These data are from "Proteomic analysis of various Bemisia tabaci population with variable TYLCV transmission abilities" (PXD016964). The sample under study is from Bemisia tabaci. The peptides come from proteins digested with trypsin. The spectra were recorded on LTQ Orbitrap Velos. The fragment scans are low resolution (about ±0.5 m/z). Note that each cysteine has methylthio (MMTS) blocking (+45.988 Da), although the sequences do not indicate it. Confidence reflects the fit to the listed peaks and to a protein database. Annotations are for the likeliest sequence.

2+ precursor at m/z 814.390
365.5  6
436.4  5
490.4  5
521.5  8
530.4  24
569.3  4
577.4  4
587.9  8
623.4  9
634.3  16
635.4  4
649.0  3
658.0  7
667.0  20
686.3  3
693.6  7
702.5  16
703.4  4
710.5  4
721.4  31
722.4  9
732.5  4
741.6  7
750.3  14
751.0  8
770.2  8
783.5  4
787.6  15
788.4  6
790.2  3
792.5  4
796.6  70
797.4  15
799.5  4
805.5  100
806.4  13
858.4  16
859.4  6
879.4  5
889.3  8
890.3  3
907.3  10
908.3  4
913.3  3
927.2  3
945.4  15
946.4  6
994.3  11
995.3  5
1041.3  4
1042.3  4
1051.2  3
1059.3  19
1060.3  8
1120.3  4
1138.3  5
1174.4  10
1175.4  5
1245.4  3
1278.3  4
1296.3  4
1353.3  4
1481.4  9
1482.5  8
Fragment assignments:
* 634.3 = y7+
* 721.4 = y8+ +S
* 858.4 = y9+ +H
* 945.4 = y10+ +S
* 1059.3 = y11+ +N
* 530.4 = y11++
* 1174.4 = y12+ +D
* 587.9 = y12++
* 1245.4 = y13+ +A
* 623.4 = y13++
* 667.0 = y14++ +S
* 702.5 = y15++ +A
* 569.3 = b6+
* 770.2 = b8+ +NS
* 907.3 = b9+ +H
* 994.3 = b10+ +S
* 1051.2 = b11+ +G
* 1138.3 = b12+ +S
* 1296.3 = b14+ +GT
* 1353.3 = b15+ +G
* 1481.4 = b16+ +K
* 1041.3 = y11-H2O+
* 1042.3 = y11-NH3+
* 889.3 = b9-H2O+
* 1120.3 = b12-H2O+
* 879.4 = a9+
* 805.5 = p-H2O++
* 635.4 = y7+ iso1
* 722.4 = y8+ iso1
* 859.4 = y9+ iso1
* 908.3 = b9+ iso1
* 946.4 = y10+ iso1
* 995.3 = b10+ iso1
* 1060.3 = y11+ iso1
* 1175.4 = y12+ iso1
* 1482.5 = b16+ iso1
Call: (pyro)-QIASADNSHSGSGTGKK
Estimated confidence: 99%
Modified residues: cyclisation to pyroglutamate on the N-terminus; Monoisotopic mass: 1626.7598 Da; Matched intensity: 64%; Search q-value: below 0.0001; Organism: Bemisia tabaci; Measured neutral mass: 1626.765 Da; Order not shown by the fragments: Q1-I2, G13-T14